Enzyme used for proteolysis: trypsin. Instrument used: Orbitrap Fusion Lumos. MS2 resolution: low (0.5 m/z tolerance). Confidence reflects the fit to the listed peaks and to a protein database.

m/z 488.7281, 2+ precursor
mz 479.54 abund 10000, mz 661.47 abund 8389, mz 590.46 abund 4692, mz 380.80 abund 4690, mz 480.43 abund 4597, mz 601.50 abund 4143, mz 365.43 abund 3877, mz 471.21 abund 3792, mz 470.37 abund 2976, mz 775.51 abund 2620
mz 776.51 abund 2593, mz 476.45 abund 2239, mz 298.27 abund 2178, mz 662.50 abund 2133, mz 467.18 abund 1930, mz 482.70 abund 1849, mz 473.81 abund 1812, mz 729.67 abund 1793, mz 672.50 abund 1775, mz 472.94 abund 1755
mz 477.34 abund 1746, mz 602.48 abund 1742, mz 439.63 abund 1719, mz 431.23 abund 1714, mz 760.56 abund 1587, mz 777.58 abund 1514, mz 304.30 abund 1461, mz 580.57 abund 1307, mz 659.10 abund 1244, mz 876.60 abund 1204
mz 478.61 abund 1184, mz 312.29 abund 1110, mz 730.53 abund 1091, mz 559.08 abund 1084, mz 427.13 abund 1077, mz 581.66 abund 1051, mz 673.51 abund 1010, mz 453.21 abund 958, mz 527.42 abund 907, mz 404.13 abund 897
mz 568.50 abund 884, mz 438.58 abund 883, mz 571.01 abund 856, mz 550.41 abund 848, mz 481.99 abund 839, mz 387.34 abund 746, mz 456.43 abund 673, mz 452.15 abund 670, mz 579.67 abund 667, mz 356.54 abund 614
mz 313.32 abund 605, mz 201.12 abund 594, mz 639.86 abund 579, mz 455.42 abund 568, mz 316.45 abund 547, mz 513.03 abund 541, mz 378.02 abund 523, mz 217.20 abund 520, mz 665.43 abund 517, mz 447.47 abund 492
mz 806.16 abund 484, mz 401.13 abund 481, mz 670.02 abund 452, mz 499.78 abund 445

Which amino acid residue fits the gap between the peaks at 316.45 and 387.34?
The gap is 70.89, which matches alanine (A), residue mass 71.04.

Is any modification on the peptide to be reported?
No modification to report.

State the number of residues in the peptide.
A total of 8 residues.

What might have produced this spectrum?
DTVAYDHR (0.99)

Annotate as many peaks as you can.
  479.54 precursor-H2O++
  661.47 y5
  590.46 y4
  380.80 y6++
  298.27 b3-H2O
  662.50 y5 M+1
  760.56 y6
  312.29 y2
  550.41 b5
  387.34 b4
  316.45 b3
  217.20 b2
  665.43 b6

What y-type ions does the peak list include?
y2, y4, y5 and y6.

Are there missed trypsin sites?
Zero missed sites.

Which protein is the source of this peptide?
Beta-galactosidase (SELMODRAFT_187747, D8TER1), residues 24 to 31; number of other genes with the same peptide: 1.